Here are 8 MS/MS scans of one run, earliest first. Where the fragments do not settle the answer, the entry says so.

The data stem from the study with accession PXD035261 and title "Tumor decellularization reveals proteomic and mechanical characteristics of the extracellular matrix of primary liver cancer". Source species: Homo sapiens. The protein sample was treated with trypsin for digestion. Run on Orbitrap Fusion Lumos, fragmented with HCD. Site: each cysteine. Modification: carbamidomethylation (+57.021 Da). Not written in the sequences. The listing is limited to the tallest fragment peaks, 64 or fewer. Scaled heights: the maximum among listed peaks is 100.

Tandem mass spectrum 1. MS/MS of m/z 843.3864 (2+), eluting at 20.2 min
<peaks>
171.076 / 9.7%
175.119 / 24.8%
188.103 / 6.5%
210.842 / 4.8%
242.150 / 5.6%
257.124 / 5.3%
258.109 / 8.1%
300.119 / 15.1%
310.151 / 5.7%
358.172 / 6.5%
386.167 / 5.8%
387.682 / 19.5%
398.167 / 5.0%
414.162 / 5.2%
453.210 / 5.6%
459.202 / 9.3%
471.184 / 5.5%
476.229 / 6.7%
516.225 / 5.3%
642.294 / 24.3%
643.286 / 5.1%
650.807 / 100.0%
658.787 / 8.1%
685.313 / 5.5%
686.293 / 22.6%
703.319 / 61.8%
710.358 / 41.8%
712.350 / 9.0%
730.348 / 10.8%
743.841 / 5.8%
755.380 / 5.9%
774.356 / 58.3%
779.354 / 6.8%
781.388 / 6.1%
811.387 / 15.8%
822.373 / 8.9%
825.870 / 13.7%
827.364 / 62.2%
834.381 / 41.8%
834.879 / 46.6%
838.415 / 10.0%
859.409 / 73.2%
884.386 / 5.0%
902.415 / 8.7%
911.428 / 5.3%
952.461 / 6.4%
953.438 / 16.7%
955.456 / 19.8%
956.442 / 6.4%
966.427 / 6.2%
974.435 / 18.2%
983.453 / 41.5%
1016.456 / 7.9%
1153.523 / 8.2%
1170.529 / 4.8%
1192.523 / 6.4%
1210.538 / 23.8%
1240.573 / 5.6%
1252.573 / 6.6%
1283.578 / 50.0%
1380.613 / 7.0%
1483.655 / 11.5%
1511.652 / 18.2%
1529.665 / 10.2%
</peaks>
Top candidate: GAAGEP[Oxidation]GRDGVP[Oxidation]GGP[Oxidation]GMR (moderate, 70%)
Labelled peaks: 171.08: int(P[Oxidation]G); 175.12: y_1; 257.12: b_4; 258.11: int(AGE); 300.12: int(GEP[Oxidation]); 358.17: a_5; 386.17: b_5; 398.17: int(P[Oxidation]GGP[Oxidation]G); 459.20: y_4-17; 476.23: y_4; 516.23: y_5-17; 642.29: y_13-17^2; 650.81: y_13^2; 686.29: y_7-17; 703.32: y_7; 743.84: y_15^2; 779.35: y_16^2; 827.36: b_9; 834.38: p-18^2; 834.88: p-17^2; 859.41: y_9; 884.39: b_10; 955.46: a_11; 966.43: b_11-17; 974.44: y_10; 983.45: b_11; 1153.52: b_13; 1170.53: y_12-17; 1210.54: b_14; 1283.58: y_13-17; 1380.61: b_16; 1483.66: a_17; 1511.65: b_17

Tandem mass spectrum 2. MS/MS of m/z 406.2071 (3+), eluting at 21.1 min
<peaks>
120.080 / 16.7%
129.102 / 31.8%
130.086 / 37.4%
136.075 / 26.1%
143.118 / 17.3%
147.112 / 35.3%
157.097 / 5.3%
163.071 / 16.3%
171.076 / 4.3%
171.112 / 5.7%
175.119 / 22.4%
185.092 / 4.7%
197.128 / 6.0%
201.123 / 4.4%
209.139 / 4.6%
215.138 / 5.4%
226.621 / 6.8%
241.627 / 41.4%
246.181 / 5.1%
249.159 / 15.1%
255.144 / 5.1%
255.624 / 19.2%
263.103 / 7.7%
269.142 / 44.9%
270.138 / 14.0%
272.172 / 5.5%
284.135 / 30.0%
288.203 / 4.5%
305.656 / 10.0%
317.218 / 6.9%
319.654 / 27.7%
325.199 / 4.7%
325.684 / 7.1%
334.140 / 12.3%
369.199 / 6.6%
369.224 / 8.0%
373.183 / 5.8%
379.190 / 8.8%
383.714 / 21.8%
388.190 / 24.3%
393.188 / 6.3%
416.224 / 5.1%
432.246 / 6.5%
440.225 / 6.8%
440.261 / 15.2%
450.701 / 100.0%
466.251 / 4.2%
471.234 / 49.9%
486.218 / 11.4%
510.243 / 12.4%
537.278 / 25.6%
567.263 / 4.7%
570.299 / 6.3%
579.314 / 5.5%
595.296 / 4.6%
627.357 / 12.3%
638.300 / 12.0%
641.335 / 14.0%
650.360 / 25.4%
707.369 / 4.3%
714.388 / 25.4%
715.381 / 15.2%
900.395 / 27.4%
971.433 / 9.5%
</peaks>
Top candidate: SREHGAFDAVK (very high, 99%)
Labelled peaks: 120.08: imm. F; 129.10: y_1-18; 130.09: y_1-17; 143.12: int(AV-28); 147.11: y_1; 171.11: int(AV); 246.18: y_2; 255.62: b_4^2; 263.10: int(FD); 284.14: b_5^2; 317.22: y_3; 319.65: b_6^2; 334.14: int(AFD); 373.18: b_3; 393.19: b_7^2; 432.25: y_4; 450.70: b_8^2; 486.22: b_9^2; 510.24: b_4; 567.26: b_5; 579.31: y_5; 638.30: b_6; 707.37: y_7; 900.40: b_8; 971.43: b_9

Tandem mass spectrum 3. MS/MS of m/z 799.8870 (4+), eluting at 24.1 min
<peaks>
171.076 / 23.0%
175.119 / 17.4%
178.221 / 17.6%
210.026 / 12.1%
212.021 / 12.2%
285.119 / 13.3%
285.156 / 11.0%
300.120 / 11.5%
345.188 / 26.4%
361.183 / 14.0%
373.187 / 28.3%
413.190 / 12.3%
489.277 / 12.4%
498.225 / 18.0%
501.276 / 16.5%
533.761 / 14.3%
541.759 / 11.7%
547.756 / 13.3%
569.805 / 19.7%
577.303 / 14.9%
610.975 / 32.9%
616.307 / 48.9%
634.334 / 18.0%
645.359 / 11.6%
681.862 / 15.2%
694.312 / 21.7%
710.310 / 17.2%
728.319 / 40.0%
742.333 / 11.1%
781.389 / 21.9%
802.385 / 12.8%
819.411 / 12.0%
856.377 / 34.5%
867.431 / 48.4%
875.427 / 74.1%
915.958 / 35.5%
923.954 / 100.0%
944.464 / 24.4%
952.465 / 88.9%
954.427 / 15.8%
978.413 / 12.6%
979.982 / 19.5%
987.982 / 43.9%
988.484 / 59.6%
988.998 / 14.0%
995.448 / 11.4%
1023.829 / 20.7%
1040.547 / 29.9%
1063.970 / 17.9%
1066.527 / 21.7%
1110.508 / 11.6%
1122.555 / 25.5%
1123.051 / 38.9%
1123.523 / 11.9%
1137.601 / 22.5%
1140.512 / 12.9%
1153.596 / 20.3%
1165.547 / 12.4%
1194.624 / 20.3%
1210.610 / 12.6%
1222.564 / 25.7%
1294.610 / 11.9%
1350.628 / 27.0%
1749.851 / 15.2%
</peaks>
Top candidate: GAP[Oxidation]GEKGEGGPP[Oxidation]GVAGPP[Oxidation]GGSGPAGP[Oxidation]P[Oxidation]GPQGVKGER (very low, 20%) / GAP[Oxidation]GEKGEGGPP[Oxidation]GVAGP[Oxidation]P[Oxidation]GGSGPAGPP[Oxidation]GPQGVKGER (very low, 10%)
The peaks do not settle the modification site.
Labelled peaks for the leading candidate: 171.08: int(P[Oxidation]G); 175.12: y_1; 285.16: int(QGV); 300.12: int(P[Oxidation]GE); 361.18: y_3; 489.28: y_4; 577.30: y_11^2; 616.31: y_20^3; 645.36: y_6; 742.33: b_8; 781.39: y_17-18^2; 856.38: b_10; 875.43: y_19^2; 923.95: y_20^2; 952.47: y_21^2; 987.98: y_22^2; 988.48: y_22^2 isotope; 1040.55: y_10; 1122.56: y_25^2; 1123.05: y_25^2 isotope; 1153.60: y_11; 1210.61: y_12; 1222.56: b_14; 1350.63: b_16; 1749.85: y_19

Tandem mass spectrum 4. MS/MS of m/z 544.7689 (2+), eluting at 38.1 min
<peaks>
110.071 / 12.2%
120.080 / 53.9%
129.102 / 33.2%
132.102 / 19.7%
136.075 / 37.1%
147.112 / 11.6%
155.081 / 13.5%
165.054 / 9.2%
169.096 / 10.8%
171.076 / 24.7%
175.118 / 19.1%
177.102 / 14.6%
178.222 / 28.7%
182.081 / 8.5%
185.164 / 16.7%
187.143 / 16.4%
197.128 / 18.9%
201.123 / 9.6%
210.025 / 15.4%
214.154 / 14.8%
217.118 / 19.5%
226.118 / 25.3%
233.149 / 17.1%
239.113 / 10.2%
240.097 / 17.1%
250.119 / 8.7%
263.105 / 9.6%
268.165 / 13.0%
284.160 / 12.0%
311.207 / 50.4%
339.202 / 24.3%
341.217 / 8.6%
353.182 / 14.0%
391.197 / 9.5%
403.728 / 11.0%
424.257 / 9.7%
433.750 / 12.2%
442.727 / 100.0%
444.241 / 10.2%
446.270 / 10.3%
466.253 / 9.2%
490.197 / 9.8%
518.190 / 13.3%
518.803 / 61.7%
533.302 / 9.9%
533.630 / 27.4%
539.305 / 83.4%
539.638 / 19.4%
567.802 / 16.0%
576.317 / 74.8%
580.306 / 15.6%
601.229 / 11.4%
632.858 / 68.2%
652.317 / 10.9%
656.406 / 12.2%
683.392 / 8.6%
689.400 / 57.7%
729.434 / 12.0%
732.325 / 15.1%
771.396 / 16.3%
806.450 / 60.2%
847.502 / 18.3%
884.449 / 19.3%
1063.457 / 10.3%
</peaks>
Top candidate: APGIPSGM[Oxidation]ETL (moderate, 80%)
Labelled peaks: 132.10: y_1; 169.10: b_2; 226.12: b_3; 233.15: y_2; 311.21: a_4; 339.20: b_4; 580.31: b_7; 732.33: y_7-18

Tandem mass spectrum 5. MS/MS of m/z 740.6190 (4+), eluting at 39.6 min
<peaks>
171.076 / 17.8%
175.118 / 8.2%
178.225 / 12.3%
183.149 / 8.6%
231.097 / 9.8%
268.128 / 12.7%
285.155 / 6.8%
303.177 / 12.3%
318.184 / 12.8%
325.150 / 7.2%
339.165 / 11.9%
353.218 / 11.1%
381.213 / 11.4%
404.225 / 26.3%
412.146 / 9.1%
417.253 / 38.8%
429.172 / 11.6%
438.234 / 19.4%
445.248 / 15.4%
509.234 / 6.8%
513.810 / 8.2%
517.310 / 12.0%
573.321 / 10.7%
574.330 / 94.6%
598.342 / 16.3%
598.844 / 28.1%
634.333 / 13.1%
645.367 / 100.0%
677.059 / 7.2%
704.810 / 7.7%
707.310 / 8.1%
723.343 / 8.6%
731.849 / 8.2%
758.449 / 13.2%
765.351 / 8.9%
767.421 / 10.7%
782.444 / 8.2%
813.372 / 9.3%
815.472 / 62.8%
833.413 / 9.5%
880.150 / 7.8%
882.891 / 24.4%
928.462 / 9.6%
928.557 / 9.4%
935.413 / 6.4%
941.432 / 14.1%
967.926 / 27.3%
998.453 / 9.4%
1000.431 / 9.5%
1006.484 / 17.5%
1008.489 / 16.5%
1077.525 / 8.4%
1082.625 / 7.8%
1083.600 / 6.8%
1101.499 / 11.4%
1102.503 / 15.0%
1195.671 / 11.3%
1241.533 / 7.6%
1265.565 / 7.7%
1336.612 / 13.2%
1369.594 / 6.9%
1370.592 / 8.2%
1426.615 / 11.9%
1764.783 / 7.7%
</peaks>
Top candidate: GDAGQP[Oxidation]GEKGSP[Oxidation]GAQGPP[Oxidation]GAP[Oxidation]GPLGIAGITGAR (moderate, 70%)
Labelled peaks: 171.08: int(P[Oxidation]G); 175.12: y_1; 268.13: int(GPP[Oxidation]); 303.18: y_3; 325.15: int(GPP[Oxidation]G); 339.17: int(PP[Oxidation]GA); 381.21: int(P[Oxidation]GPL); 404.23: y_4; 412.15: b_5-17; 429.17: b_5; 438.23: int(P[Oxidation]GPLG); 509.23: int(PP[Oxidation]GAP[Oxidation]G); 517.31: y_5; 574.33: y_6; 598.34: y_13^2; 645.37: y_7; 704.81: b_16-18^2; 758.45: y_8; 767.42: y_17^2; 815.47: y_9; 882.89: b_20^2; 928.56: y_10; 967.93: b_22^2; 1000.43: b_11; 1082.63: y_12; 1101.50: b_25^2; 1195.67: y_13; 1241.53: b_14; 1369.59: b_15; 1370.59: b_15 isotope; 1426.62: b_16; 1764.78: b_20

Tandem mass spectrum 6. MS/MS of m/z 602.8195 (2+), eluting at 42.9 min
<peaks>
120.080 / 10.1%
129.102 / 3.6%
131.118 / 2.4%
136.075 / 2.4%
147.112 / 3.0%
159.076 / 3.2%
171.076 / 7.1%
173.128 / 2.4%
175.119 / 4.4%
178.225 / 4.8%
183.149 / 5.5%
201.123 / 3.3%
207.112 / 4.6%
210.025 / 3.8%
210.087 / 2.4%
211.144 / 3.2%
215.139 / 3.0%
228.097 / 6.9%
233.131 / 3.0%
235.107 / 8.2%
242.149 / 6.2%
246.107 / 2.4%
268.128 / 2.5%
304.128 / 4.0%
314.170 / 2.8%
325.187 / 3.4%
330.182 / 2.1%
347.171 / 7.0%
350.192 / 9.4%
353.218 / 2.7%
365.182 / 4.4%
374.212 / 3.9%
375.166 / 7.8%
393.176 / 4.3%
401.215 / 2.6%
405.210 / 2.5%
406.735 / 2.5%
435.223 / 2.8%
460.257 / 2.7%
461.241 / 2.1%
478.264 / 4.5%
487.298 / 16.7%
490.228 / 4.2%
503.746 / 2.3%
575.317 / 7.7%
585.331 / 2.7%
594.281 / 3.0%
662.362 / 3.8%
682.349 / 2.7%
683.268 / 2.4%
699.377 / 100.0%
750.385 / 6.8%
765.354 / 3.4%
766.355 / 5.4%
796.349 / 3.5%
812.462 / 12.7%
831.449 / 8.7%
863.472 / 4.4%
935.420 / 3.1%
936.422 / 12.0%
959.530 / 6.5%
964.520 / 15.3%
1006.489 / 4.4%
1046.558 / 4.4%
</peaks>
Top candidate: ASSFLPDIAQR (very high, 99%)
Labelled peaks: 120.08: imm. F; 159.08: b_2; 175.12: y_1; 183.15: int(LP-28); 207.11: int(SF-28); 211.14: int(LP); 228.10: b_3-18; 235.11: int(SF); 246.11: b_3; 350.19: y_6^2; 365.18: a_4; 374.21: y_3; 375.17: b_4-18; 393.18: b_4; 406.74: y_7^2; 435.22: int(SSFL); 487.30: y_4; 682.35: y_6-17; 699.38: y_6; 812.46: y_7; 959.53: y_8; 1046.56: y_9

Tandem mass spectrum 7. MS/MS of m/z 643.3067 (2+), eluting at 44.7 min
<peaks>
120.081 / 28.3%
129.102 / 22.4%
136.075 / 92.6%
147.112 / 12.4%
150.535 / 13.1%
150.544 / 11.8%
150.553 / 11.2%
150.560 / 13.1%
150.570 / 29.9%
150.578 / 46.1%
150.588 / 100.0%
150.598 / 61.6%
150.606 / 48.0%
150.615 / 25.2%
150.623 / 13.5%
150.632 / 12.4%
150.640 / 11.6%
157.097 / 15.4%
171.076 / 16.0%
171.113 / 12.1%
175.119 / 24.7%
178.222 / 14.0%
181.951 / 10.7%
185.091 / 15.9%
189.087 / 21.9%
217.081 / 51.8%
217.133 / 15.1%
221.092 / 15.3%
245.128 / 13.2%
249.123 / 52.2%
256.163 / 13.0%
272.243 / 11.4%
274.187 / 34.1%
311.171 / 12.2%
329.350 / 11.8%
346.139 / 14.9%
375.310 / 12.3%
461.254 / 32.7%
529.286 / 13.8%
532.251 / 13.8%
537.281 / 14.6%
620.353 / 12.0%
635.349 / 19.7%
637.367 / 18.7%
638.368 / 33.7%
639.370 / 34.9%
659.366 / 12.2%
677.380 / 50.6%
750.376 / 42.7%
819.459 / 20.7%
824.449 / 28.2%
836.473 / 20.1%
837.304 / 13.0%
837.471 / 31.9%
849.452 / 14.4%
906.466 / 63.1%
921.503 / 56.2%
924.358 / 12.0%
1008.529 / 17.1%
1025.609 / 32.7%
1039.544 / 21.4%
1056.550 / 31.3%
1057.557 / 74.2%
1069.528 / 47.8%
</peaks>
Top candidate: SEYGVDVFDVR (very high, 99%)
Labelled peaks: 120.08: imm. F; 136.08: imm. Y; 175.12: y_1; 189.09: a_2; 217.08: b_2; 274.19: y_2; 635.35: y_5; 750.38: y_6; 849.45: y_7; 906.47: y_8; 1069.53: y_9

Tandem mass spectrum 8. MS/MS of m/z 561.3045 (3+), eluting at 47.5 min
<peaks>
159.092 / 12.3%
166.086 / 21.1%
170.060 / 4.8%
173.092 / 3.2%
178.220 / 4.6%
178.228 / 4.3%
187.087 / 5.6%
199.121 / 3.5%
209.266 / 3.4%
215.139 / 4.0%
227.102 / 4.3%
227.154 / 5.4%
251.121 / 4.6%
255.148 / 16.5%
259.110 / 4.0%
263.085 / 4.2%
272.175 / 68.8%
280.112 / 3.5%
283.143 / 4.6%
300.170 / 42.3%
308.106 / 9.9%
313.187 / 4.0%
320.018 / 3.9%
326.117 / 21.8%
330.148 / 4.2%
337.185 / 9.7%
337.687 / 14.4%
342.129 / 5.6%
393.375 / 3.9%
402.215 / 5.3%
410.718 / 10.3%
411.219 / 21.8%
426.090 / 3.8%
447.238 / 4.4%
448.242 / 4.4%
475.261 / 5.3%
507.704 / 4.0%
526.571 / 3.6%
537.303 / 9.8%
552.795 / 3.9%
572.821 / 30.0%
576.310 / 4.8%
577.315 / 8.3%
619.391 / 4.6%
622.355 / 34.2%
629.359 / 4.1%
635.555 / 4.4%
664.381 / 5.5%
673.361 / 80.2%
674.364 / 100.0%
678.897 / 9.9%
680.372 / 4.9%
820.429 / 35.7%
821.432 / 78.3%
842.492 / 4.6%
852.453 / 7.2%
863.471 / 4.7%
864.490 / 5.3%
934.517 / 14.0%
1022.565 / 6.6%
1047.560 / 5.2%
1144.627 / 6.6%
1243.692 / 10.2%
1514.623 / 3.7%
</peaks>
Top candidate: KPKPPAPEDLAVICF (high, 90%)
Labelled peaks: 166.09: y_1; 308.11: y_2-18; 326.12: y_2; 537.30: b_10^2; 572.82: b_11^2; 619.39: b_6; 622.36: b_12^2; 678.90: b_13^2; 1144.63: b_11; 1243.69: b_12